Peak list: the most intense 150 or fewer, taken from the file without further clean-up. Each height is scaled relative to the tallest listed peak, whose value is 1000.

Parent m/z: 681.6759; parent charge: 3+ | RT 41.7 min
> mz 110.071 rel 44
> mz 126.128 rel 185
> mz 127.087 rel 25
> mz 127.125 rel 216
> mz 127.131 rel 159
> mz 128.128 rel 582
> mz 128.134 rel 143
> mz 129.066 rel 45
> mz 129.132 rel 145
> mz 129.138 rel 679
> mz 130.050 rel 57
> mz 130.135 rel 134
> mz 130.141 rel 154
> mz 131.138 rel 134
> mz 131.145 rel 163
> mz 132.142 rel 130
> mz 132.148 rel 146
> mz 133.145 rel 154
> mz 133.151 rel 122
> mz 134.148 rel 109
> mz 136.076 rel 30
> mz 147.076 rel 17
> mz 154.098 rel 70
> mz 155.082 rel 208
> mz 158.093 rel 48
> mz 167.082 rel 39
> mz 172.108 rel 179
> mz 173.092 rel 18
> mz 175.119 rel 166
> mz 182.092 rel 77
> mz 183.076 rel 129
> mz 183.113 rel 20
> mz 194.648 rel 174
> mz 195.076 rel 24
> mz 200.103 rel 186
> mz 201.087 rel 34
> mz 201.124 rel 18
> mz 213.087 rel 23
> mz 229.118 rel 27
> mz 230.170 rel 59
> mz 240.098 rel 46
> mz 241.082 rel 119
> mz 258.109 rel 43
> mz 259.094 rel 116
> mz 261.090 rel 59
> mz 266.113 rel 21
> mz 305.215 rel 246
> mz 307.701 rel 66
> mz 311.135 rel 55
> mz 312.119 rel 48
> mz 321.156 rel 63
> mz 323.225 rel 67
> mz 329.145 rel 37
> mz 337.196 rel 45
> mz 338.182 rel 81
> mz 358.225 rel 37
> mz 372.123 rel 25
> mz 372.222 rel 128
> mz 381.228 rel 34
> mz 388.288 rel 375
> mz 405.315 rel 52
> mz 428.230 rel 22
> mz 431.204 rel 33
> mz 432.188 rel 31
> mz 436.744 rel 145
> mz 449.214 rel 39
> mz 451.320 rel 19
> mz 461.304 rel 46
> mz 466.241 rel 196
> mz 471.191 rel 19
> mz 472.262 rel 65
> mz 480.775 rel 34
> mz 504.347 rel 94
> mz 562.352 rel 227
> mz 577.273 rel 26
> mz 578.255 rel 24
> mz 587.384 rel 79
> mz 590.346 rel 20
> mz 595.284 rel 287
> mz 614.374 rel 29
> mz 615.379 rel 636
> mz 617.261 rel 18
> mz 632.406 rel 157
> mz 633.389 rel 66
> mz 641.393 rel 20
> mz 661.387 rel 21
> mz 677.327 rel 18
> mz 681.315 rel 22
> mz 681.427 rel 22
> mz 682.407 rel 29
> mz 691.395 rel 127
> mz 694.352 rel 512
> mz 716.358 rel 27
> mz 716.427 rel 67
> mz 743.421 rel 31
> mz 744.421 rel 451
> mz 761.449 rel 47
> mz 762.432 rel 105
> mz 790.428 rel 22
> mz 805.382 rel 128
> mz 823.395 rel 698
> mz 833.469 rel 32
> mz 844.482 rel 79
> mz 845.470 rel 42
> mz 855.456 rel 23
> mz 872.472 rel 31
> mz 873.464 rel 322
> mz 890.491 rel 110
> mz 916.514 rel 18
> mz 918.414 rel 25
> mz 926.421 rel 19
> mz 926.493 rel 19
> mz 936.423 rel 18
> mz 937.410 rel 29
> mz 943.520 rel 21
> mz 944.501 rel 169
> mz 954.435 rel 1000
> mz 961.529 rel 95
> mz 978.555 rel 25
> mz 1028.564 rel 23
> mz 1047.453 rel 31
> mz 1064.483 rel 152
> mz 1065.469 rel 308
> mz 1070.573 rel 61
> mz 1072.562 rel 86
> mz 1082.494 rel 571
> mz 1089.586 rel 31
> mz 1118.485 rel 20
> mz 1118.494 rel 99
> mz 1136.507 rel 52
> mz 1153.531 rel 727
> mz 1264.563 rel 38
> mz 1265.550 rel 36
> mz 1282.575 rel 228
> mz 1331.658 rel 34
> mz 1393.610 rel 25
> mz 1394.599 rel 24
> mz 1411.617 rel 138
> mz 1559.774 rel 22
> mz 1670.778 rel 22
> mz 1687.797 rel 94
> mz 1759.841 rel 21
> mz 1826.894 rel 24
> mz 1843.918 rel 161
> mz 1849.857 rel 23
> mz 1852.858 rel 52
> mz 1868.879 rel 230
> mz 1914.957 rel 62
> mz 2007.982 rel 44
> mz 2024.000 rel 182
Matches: {"QAK(+304.21)EEAQMEVEQYR": "99%"}
Mods: a TMTpro tag on K3
Calculated monoisotopic mass: 2042.0063 Da
Precursor error: -0.2 ppm
Matched intensity: 81%
Cleavages seen: 13 of 13
Species: Rattus norvegicus
Peaks accounted for:
tag reporter	126.128
tag reporter	127.125
tag reporter	127.131
tag reporter	128.128
tag reporter	128.134
tag reporter	129.132
tag reporter	129.138
tag reporter	130.135
tag reporter	130.141
tag reporter	131.138
tag reporter	131.145
tag reporter	132.142
tag reporter	132.148
tag reporter	133.145
tag reporter	133.151
tag reporter	134.148
immonium Y	136.076
y1-17	158.093
a2	172.108
internal-EA-28	173.092
y1	175.119
b2-18	182.092
b2-17	183.076
b2	200.103
internal-EA	201.087
internal-EV-28	201.124
internal-EV	229.118
internal-EQ-18	240.098
internal-EE-18	241.082
internal-EQ	258.109
internal-EE	259.094
internal-ME	261.090
tag ion	305.215
b3-18(2+)	307.701
internal-EAQ-18	311.135
y2-17	321.156
internal-EAQ	329.145
y2	338.182
b4-18(2+)	372.222
b4(2+)	381.228
b5-18(2+)	436.744
y3-17	449.214
y3	466.241
b6-18(2+)	472.262
internal-AK(+304.21)	504.347
internal-K(+304.21)E	562.352
y9(2+)	577.273
y4-17	578.255
y4	595.284
b3-17	615.379
b3	632.406
internal-AK(+304.21)E	633.389
y5-17	677.327
internal-K(+304.21)EE	691.395
y5	694.352
b10-17(2+)	716.358
b4-17	744.421
b4	761.449
internal-AK(+304.21)EE	762.432
y6-18	805.382
y6	823.395
b5-18	872.472
b5-17	873.464
b5	890.491
y7-18	936.423
y7-17	937.410
b6-18	943.520
b6-17	944.501
y7	954.435
b6	961.529
y8-18	1064.483
y8-17	1065.469
b7-17	1072.562
y8	1082.494
b7	1089.586
y9-17	1136.507
y9	1153.531
y10-18	1264.563
y10-17	1265.550
y10	1282.575
b9-18	1331.658
y11-18	1393.610
y11	1411.617
b11-18	1559.774
y12-17	1826.894
y12	1843.918
y13	1914.957

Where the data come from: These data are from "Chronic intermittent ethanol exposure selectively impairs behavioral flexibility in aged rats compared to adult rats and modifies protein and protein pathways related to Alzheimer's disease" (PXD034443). The specimen is from Rattus norvegicus. Cleavage enzyme: trypsin. The data come from Q Exactive HF.